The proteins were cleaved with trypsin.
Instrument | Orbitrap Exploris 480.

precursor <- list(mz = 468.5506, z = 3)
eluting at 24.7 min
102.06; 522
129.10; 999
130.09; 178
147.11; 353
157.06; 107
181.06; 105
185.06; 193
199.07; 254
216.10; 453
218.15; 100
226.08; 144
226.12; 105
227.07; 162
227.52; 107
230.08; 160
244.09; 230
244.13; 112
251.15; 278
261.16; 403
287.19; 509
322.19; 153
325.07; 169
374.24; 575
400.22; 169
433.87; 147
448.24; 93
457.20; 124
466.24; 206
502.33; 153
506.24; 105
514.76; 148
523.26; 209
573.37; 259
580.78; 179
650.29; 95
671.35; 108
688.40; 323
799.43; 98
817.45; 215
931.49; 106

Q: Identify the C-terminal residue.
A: Lysine, symbol K.

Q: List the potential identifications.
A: NEDNNEDAKLNK, 99%

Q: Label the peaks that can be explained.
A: 129.10: y1-H2O | 374.24: y3 | 102.06: immonium E | 287.19: y5(2+) | 216.10: a2 | 261.16: y2 | 147.11: y1 | 688.40: y6 | 573.37: y5 | 244.09: b2 | 817.45: y7 | 523.26: y9(2+) | 466.24: y8(2+) | 580.78: y10(2+) | 130.09: y1-NH3 | 400.22: y7-H2O(2+) | 227.07: b2-NH3 | 230.08: int DN | 502.33: y4 | 514.76: y9-NH3(2+) | 226.08: b2-H2O | 244.13: y2-NH3 | 931.49: y8 | 799.43: y7-H2O

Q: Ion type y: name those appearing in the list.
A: y1, y2, y3, y4, y5, y6, y7, y8, y9 and y10.

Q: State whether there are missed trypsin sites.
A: 1 missed: after K9.

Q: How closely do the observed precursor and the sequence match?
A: Taking 468.5514 as the calculated m/z, the error equals -1.8 ppm.

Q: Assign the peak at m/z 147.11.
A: You are looking at y1 at m/z 147.11, which corresponds to the last residue (K), charge 1+.